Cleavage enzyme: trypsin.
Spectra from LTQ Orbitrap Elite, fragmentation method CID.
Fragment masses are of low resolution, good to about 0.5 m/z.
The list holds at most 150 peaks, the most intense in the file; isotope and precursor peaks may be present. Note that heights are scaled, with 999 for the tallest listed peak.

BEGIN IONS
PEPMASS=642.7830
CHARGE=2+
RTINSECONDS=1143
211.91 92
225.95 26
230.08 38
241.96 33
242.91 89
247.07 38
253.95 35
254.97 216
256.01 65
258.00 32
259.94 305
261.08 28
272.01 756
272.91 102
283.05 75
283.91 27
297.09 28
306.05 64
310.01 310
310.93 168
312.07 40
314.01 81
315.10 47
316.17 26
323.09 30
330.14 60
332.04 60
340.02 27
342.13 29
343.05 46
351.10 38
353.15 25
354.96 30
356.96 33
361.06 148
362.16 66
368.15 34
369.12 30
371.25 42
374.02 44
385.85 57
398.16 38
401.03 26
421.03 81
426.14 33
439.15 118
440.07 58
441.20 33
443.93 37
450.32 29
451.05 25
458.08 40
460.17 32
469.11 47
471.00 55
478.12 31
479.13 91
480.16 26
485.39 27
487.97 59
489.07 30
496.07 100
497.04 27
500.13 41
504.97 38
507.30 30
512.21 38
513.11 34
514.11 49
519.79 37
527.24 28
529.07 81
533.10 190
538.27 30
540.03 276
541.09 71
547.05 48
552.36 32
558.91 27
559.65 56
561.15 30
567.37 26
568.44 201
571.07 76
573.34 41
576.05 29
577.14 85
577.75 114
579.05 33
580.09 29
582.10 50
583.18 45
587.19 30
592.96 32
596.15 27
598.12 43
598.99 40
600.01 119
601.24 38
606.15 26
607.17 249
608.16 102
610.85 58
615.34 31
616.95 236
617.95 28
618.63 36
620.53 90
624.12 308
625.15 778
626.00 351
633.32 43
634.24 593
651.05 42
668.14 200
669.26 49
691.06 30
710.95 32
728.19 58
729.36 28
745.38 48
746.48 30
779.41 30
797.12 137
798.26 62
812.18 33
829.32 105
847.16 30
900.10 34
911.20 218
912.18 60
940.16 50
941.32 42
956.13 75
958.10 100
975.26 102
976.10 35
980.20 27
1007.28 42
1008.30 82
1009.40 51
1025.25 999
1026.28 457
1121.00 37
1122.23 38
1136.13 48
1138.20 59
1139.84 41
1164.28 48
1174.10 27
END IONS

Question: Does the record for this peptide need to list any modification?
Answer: No, none to report.

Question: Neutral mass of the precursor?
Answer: Computed: 1283.551 Da. Method: (m/z − 1.00728) × 2.

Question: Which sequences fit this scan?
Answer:
1. MQNNEQTEYK: firm

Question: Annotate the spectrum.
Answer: 241.96 (b2-18), 242.91 (b2-17), 259.94 (b2), 310.01 (y2), 356.96 (b3-17), 374.02 (b3), 421.03 (y3-18), 439.15 (y3), 471.00 (b4-17), 487.97 (b4), 540.03 (y4), 541.09 (y4 iso1), 577.14 (y9(2+)), 600.01 (b5-17), 616.95 (b5), 617.95 (b5 iso1), 668.14 (y5), 669.26 (y5 iso1), 797.12 (y6), 798.26 (y6 iso1), 911.20 (y7), 912.18 (y7 iso1), 958.10 (b8-17), 975.26 (b8), 976.10 (b8 iso1), 1007.28 (y8-18), 1008.30 (y8-17), 1009.40 (y8-17 iso1), 1025.25 (y8), 1026.28 (y8 iso1), 1138.20 (b9)

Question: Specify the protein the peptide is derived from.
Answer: DNA-binding transcriptional activator MhpR (mhpR, P77569), residues 1 to 10.

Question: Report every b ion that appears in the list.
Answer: b2, b3, b4, b5, b8 and b9.

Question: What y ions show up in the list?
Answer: y2, y3, y4, y5, y6, y7, y8 and y9.

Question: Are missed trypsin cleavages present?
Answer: No missed sites.